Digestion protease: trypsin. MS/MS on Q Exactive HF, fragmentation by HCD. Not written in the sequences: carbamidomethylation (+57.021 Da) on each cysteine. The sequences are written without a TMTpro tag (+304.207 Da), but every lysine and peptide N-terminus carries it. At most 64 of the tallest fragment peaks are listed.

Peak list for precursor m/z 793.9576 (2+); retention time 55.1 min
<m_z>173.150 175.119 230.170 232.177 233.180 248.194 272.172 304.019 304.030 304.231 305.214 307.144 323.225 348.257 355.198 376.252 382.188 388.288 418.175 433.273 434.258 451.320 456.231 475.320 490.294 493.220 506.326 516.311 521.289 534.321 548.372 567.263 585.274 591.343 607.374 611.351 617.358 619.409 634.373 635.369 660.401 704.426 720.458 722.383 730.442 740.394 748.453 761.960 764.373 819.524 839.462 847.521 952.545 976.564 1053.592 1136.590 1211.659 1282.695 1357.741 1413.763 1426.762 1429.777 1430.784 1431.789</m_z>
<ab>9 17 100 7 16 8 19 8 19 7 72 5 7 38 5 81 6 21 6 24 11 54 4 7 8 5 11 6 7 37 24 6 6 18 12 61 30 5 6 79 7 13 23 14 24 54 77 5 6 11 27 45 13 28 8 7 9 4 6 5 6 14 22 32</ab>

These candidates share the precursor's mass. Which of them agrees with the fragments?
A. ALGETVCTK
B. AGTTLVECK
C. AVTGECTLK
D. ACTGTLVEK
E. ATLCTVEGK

AGTTLVECK, option B.

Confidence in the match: near certain, 99%
Assignments:
y1: 451.32
y2: 611.35
y3: 740.39
y4: 839.46
y5: 952.55
y6: 1053.59
y8: 1211.66
b1: 376.25
b2: 433.27
b3: 534.32
b4: 635.37
b5: 748.45
b6: 847.52
b7: 976.56
b8: 1136.59
y3-H2O: 722.38
b3-H2O: 516.31
b4-H2O: 617.36
b5-H2O: 730.44
a1: 348.26
a3: 506.33
a4: 607.37
a5: 720.46
a6: 819.52
whole tag: 305.21